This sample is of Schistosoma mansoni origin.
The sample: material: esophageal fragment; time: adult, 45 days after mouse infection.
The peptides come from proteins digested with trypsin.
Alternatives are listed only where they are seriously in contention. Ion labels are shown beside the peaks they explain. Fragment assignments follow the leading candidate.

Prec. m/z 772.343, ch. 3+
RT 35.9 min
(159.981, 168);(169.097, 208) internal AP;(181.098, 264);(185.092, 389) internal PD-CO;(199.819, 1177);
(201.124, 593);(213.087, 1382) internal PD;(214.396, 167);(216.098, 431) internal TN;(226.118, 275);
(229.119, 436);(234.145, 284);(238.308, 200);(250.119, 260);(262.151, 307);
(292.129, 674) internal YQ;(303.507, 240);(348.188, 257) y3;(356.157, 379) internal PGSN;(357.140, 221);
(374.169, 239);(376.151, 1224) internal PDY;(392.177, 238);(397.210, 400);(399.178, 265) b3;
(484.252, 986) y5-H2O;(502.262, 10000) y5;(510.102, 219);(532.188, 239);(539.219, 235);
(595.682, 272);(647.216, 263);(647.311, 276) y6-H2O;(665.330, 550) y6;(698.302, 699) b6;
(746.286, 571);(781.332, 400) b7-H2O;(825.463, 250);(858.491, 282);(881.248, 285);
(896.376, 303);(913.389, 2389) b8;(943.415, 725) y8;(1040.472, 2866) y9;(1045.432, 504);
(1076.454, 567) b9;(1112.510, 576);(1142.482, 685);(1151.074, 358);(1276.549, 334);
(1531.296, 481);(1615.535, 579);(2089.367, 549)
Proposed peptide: NFHGNQTNYQAPDYYPGSNK (prob. 90%)
Modified residues: none
Elemental formula: C102H139N29O34
Cleavages seen: 9 of 19
Residues whose order the peaks leave open: N1-H3, G4-Q6, T7-N8, Q10-A11, D13-Y14, P16-G17, S18-K20